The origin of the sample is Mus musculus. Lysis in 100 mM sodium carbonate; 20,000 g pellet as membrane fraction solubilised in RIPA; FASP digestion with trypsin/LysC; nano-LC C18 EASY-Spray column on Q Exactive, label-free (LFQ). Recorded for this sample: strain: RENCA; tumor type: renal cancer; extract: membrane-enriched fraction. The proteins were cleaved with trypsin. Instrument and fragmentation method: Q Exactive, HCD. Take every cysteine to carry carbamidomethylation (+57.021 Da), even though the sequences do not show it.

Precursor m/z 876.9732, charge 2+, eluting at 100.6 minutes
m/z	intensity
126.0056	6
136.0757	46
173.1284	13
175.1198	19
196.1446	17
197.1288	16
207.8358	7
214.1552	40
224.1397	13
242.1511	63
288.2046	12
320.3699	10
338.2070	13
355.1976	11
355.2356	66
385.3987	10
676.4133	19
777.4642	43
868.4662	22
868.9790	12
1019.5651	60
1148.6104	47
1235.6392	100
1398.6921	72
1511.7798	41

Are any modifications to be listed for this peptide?
No modifications to list.

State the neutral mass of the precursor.
In daltons, 1751.932, from (m/z − 1.00728) × 2.

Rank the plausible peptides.
#1 QLLYSENQTGAFLIR, probability 0.99

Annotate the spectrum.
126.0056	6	none
136.0757	46	imm(Y)
173.1284	13	none
175.1198	19	y1
196.1446	17	none
197.1288	16	none
207.8358	7	none
214.1552	40	a2
224.1397	13	b2-H2O
242.1511	63	b2
288.2046	12	y2
320.3699	10	none
338.2070	13	b3-NH3
355.1976	11	none
355.2356	66	b3
385.3987	10	none
676.4133	19	y6
777.4642	43	y7
868.4662	22	parent-NH3++
868.9790	12	none
1019.5651	60	y9
1148.6104	47	y10
1235.6392	100	y11
1398.6921	72	y12
1511.7798	41	y13

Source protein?
Tyrosine-protein kinase FRK (Frk, Q922K9), residues 136 to 150; number of other genes with the same peptide: 1.

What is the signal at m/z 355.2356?
m/z: 355.2356 | Ion: b3 | Description: the first 3 residues (QLL), charge 1+

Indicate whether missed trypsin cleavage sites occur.
Missed cleavages: none.